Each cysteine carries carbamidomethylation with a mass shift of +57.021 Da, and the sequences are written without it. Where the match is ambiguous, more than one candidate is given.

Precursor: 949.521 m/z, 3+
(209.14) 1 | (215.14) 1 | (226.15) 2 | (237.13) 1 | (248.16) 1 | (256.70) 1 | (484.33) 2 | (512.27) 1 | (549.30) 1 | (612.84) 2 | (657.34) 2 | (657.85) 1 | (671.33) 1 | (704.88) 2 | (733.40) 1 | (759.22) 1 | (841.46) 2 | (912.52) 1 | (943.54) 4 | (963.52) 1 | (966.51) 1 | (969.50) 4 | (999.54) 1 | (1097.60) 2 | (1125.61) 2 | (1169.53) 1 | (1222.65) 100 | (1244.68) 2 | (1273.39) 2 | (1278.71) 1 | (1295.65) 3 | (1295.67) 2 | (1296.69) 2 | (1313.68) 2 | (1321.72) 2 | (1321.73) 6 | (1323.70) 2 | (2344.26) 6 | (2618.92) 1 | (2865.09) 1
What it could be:
#1 NGMGPTLLTLVDTLVVPGVQNENPLVR (prob. 90%)
Modified residues: none
Molecular formula: C125H212N34O39S
Explained intensity: 68%
Bonds covered: 8 of 26
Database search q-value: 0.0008
Protein's organism: Nematostella vectensis
Observed mass: 2845.541 Da
Order taken from the database: N1-V11, D12-T13, L14-V15, G18-V19, N21-N23, P24-R27
Assigned peaks: y11+ = 1222.65, y8+ = 969.50, b13-H2O+ = 1295.67, y10+ = 1125.61, y4+ = 484.33, b13+ = 1313.68, y12+ = 1321.72, y7+ = 841.46, b11+ = 1097.60, internal-TL = 215.14

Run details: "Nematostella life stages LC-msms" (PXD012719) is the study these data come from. Species: Nematostella vectensis. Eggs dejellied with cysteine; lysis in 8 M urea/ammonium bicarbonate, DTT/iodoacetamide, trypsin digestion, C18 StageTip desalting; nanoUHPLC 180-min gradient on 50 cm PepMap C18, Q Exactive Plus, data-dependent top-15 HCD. Proteolysis: trypsin. Fragment peaks have been charge-reduced to 1+ wherever their charge could be determined.